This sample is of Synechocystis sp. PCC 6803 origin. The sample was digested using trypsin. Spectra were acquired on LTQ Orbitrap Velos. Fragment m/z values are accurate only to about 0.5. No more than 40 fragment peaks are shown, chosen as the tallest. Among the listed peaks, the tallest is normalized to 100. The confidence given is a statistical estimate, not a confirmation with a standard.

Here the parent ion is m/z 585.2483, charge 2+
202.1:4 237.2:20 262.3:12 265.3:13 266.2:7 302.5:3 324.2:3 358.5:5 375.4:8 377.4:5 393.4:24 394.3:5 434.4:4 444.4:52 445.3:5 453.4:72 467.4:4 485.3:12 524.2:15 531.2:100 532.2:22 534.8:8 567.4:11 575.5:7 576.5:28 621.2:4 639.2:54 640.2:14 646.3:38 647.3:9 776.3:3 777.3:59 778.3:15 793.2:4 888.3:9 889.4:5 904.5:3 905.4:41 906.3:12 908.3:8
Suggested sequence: TYQMDPGN(deam)SR (secure)
Monoisotopic mass: 1168.4819 Da
Explained intensity: 89%
Taxon: Synechocystis sp.
Observed mass: 1168.482 Da
Order not shown by the fragments: S9-R10
Fragment ions:
mz,ion
237.2,a2
262.3,y2
265.3,b2
393.4,b3
394.3,b3 isotope
434.4,y4
444.4,y8-H2O++
453.4,y8++
524.2,b4
531.2,y5
532.2,y5 isotope
534.8,y9++
576.5,p-H2O++
621.2,b5-H2O
639.2,b5
640.2,b5 isotope
646.3,y6
647.3,y6 isotope
776.3,b7-NH3
777.3,y7
778.3,y7 isotope
793.2,b7
888.3,y8-NH3
889.4,y8-NH3 isotope
905.4,y8
906.3,y8 isotope
908.3,b8